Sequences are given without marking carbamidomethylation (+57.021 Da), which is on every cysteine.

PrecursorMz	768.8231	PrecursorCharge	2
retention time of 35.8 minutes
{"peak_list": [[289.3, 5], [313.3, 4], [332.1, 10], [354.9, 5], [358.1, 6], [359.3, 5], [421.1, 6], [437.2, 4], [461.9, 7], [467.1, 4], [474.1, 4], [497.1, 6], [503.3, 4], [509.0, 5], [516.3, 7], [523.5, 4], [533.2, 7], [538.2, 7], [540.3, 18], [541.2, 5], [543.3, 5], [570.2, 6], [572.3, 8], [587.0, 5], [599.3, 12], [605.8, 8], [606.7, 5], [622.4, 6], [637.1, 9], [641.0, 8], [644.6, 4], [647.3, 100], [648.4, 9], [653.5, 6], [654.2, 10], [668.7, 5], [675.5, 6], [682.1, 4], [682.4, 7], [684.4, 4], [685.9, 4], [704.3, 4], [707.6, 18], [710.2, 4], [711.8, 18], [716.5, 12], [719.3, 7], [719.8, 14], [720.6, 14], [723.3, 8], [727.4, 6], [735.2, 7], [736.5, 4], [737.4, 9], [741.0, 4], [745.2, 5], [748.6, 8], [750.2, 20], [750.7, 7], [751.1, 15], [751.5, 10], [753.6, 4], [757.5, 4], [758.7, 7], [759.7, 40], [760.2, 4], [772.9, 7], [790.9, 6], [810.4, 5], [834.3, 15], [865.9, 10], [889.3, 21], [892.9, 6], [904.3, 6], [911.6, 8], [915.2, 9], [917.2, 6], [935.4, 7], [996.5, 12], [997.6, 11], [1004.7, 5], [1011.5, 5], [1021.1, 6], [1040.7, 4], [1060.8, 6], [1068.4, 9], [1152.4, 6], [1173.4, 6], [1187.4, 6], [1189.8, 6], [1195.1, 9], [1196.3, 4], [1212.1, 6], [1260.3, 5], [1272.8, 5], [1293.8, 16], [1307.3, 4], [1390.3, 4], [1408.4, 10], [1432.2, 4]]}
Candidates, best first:
1. NEPQSFGEGEGEEK (prob. 98%)
Modifications: none
Chemical formula: C63H93N17O28
Theoretical neutral mass: 1535.6376 Da
Precursor mass error: -3.9 ppm
Cleavages seen: 5 of 13
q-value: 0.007
Neutral mass: 1535.632 Da
Order not fixed by the main ion series: P3-Q4, S5-F6, G7-E8, G9-K14
Peak annotations: 647.3 (y12^2), 759.7 (prec-18^2), 889.3 (b8), 711.8 (y13^2), 1293.8 (y12), 834.3 (y8), 1068.4 (y10), 538.2 (b5-18), 313.3 (a3)

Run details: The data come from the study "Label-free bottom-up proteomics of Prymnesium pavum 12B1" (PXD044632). The sample comes from Prymnesium parvum. Experimental condition: strain: 12B1; material: lyophilized cell pellet; extract: tryptic peptides (urea/SDS lysate). The digestion used trypsin. Fragment spectra were generated by CID and measured on Orbitrap Fusion. Low-resolution MS/MS; allow 0.5 m/z on fragment masses.